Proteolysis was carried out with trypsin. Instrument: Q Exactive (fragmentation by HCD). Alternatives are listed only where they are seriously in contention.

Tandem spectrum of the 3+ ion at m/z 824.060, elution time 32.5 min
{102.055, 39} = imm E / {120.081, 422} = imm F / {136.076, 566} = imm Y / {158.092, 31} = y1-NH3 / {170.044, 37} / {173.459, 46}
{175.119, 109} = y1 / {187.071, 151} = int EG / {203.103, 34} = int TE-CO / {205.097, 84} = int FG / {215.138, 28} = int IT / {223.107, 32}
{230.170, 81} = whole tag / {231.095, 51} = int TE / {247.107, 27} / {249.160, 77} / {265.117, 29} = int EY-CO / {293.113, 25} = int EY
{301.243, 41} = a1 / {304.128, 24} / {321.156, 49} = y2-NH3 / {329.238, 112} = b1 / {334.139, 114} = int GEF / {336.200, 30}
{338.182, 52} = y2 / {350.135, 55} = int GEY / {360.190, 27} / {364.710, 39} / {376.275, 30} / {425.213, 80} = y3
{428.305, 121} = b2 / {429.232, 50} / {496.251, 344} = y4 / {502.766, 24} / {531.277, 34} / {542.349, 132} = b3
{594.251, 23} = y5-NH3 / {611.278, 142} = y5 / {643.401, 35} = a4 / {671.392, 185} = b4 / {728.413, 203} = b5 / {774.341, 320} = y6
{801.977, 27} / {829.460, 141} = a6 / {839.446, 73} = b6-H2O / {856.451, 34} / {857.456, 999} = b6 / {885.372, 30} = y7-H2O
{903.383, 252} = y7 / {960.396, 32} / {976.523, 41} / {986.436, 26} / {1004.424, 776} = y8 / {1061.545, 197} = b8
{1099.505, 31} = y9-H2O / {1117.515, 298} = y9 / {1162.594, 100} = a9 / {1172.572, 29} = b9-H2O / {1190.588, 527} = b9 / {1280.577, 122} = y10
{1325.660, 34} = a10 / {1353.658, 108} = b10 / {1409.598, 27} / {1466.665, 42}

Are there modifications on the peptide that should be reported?
Yes (a TMT 6/10/11-plex tag on the N-terminus).

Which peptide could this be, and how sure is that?
(+229.16)-VVNEGEFGEYITEYDASYR (prob. 99%)

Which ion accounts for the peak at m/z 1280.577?
The signal at m/z 1280.577 is annotated y10: the last 10 residues (YITEYDASYR), charge 1+.

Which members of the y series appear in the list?
y1, y2, y3, y4, y5, y6, y7, y8, y9 and y10.